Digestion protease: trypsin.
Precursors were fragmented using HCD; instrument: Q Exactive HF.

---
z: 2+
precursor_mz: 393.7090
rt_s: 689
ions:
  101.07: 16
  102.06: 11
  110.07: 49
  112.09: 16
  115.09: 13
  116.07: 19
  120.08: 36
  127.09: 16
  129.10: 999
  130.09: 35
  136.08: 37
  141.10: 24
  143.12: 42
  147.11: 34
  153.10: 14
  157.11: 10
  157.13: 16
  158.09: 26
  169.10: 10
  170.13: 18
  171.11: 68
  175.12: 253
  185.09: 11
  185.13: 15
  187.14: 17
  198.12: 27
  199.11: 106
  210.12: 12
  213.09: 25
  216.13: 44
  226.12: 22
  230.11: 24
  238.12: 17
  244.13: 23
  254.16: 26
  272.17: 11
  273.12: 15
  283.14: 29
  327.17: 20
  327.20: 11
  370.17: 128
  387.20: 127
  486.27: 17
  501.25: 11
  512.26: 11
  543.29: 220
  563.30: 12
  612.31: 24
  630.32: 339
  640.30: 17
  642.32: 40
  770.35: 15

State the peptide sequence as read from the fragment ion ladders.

From precursor m/z 393.7090 and charge 2+, the neutral mass comes to 785.403 Da.

Take water plus a proton (19.018) as the start and read the y series from the C-terminus:
y1 175.12: +156.10 = R
y3 387.20: +212.08 = a mass that would fit D + P
y4 486.27: +99.07 = V
y5 543.29: +57.02 = G
y6 630.32: +87.03 = S
MH+ exceeds the last y ion by 156.09, corresponding to V with the terminal +57.02

These steps get as far as (+57.02)-VSGV[gap 212.08]R, leaving the gaps open.

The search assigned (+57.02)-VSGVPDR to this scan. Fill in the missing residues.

Gap 212.08 -> PD (212.080)
The peptide's calculated mass is 785.403 Da.

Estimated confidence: 85%
Peak annotations: 112.09 = imm. R-NH3 | 129.10 = a1 | 157.11 = y1-H2O | 158.09 = y1-NH3 | 175.12 = y1 | 185.09 = internal PD-CO | 213.09 = internal PD | 216.13 = a2 | 226.12 = b2-H2O | 244.13 = b2 | 273.12 = y2-NH3 | 283.14 = b3-H2O | 370.17 = y3-NH3 | 387.20 = y3 | 486.27 = y4 | 543.29 = y5 | 630.32 = y6